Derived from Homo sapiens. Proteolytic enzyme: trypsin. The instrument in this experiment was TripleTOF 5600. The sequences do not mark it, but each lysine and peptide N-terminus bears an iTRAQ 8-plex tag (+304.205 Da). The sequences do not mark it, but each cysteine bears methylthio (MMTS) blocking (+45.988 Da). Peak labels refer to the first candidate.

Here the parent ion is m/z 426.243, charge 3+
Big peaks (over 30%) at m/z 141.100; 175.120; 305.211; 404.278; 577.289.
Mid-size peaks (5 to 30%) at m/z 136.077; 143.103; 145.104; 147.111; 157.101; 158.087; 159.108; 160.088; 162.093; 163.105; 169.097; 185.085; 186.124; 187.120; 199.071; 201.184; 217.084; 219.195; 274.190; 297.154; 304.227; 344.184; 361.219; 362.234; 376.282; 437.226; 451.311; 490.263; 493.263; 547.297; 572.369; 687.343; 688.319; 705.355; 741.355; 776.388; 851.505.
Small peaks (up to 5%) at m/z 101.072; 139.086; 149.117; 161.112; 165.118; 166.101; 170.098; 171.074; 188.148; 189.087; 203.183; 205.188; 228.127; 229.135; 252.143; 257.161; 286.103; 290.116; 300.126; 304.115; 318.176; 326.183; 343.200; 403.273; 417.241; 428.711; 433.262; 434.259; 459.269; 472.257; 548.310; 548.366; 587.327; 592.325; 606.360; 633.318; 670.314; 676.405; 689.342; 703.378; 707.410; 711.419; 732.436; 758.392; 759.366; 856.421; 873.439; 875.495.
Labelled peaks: 175.120: y1 +R, 274.190: y2 +V, 361.219: y3 +S, 490.263: y4 +E, 577.289: y5 +S, 705.355: y6 +Q, 776.388: y7 +A, 873.439: y8 +P, 437.226: y8^2+, 404.278: b1 +V, 572.369: b3 +PA, 257.161: y2-NH3, 472.257: y4-H2O, 687.343: y6-H2O, 688.319: y6-NH3, 758.392: y7-H2O, 759.366: y7-NH3, 856.421: y8-NH3, 428.711: y8-NH3^2+, 376.282: a1, 286.103: internal-SES-H2O, 297.154: internal-PAQ, 304.115: internal-SES, 305.211: whole tag
Interpretation: VPAQSESVR (0.99)
PTMs: only the fixed ones
Formula: C47[13C]7H93N16[15N]O18
Calculated mass: 1275.7090 Da
Matched intensity: 46%
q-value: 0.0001
From protein: Vasodilator-stimulated phosphoprotein (VASP, P50552)
Protein positions: 299-307
Taxon: Homo sapiens
Order not fixed by the main ion series: none